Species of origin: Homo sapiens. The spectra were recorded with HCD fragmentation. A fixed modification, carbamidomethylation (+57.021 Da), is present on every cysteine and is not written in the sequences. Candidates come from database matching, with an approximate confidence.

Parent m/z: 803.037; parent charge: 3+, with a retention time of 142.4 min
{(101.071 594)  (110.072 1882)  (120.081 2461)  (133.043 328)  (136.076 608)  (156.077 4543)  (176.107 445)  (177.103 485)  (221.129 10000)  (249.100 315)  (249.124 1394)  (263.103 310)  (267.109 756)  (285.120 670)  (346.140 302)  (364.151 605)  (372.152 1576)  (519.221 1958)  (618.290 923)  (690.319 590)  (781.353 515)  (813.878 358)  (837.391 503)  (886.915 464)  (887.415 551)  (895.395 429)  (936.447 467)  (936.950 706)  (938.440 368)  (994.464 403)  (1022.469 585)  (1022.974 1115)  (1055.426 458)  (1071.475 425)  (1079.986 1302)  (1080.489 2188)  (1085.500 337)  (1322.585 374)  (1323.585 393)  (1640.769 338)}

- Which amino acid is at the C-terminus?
  The residue is histidine (H).

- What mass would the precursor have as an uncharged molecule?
  Applying (m/z − 1.00728) × 3 yields 2406.089 Da.

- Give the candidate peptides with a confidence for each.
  {"TFDGDVFRFPGLCNYVFSEH": "99%"}

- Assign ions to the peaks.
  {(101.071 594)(unassigned)  (110.072 1882)(immonium H)  (120.081 2461)(immonium F)  (133.043 328)(immonium C(cam))  (136.076 608)(immonium Y)  (156.077 4543)(y(1))  (176.107 445)(unassigned)  (177.103 485)(unassigned)  (221.129 10000)(a(2))  (249.100 315)(unassigned)  (249.124 1394)(b(2))  (263.103 310)(int. FD)  (267.109 756)(y(2)-H2O)  (285.120 670)(y(2))  (346.140 302)(b(3)-H2O)  (364.151 605)(b(3))  (372.152 1576)(y(3))  (519.221 1958)(y(4))  (618.290 923)(y(5))  (690.319 590)(unassigned)  (781.353 515)(y(6))  (813.878 358)(b(14)++)  (837.391 503)(unassigned)  (886.915 464)(y(14)++)  (887.415 551)(y(14)++ isotope)  (895.395 429)(y(7))  (936.447 467)(y(15)++)  (936.950 706)(y(15)++ isotope)  (938.440 368)(b(8))  (994.464 403)(unassigned)  (1022.469 585)(y(17)++)  (1022.974 1115)(y(17)++ isotope)  (1055.426 458)(y(8))  (1071.475 425)(y(18)-NH3++)  (1079.986 1302)(y(18)++)  (1080.489 2188)(y(18)++ isotope)  (1085.500 337)(b(9))  (1322.585 374)(y(11))  (1323.585 393)(y(11) isotope)  (1640.769 338)(unassigned)}